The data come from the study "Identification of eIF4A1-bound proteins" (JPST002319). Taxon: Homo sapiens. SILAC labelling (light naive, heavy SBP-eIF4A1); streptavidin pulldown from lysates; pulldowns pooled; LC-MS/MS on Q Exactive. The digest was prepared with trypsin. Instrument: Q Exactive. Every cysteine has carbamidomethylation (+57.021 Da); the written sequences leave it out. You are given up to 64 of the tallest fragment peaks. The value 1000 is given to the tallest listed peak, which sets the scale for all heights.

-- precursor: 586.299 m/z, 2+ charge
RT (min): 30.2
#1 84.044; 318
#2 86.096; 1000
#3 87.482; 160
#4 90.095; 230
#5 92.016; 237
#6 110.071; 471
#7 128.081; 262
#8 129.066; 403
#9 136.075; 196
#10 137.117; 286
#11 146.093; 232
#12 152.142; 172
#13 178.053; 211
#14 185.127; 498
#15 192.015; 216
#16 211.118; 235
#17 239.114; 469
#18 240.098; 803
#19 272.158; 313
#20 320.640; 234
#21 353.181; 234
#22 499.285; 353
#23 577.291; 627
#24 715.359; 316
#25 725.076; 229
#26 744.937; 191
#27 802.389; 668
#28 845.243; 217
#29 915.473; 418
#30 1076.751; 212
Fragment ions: 185.127: y1; 272.158: y2; 499.285: y4; 715.359: y6; 802.389: y7; 915.473: y8; 239.114: b2-H2O; 240.098: b2-NH3; 353.181: b3-NH3; 577.291: prec-H2O^2; 84.044: E-H2O immonium; 86.096: L/I immonium
Matches:
#1 QQLSSEQVSR[+10.0083] (99%)
PTMs: a heavy SILAC label on R10
Monoisotopic mass: 1170.5868 Da
Matched intensity: 58%
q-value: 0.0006
Source protein: RNA-binding protein 28 (RBM28, Q9NW13)
Location: 709-718
Organism: Homo sapiens
Neutral mass: 1170.583 Da
Order not fixed by the main ion series: S5-E6, Q7-V8